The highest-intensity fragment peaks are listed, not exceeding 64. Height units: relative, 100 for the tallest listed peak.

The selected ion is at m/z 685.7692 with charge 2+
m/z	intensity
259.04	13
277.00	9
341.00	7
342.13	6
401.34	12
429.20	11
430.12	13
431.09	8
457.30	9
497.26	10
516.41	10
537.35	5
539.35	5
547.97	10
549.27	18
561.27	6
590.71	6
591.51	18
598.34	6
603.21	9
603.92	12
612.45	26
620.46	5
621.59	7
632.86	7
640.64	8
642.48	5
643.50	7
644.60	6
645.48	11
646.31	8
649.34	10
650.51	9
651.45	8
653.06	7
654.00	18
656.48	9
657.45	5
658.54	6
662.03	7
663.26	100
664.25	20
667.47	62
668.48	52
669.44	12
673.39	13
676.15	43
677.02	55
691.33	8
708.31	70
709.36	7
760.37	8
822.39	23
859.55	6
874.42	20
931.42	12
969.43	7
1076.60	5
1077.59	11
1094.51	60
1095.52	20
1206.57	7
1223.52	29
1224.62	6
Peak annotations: 259.04 = y2-H2O; 277.00 = y2; 497.26 = y4; 549.27 = b4; 663.26 = b5; 664.25 = b5 13C; 677.02 = precursor-H2O++; 691.33 = y6-NH3; 708.31 = y6; 709.36 = y6 13C; 760.37 = b6; 822.39 = y7; 874.42 = b7; 931.42 = b8; 969.43 = y8; 1076.60 = b9-H2O; 1094.51 = b9; 1095.52 = b9 13C; 1206.57 = b10-NH3; 1223.52 = b10; 1224.62 = b10 13C
Sequence: WQSM(+15.99)NPNGYEE
Estimated probability: 0.98
Not ruled out: none found
Chemical formula: C58H79N15O22S
Precursor mass error: -0.5 ppm
Bond coverage: 8 of 10
Taxon: Clostridioides difficile
Observed mass: 1369.524 Da

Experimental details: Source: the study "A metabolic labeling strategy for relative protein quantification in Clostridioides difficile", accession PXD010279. Species of origin: Clostridioides difficile 630. Sample details: strain: 630Δerm; material: cells; extract: cytosolic protein fraction; medium: brain heart infusion (BHI) complex medium; time: late exponential phase; internal standard: 15N-labelled cells grown on 15N-CDCM. Proteins were digested with trypsin. Spectra from LTQ Orbitrap Velos, fragmentation method CID. Expect fragment mass errors of up to 0.5 m/z.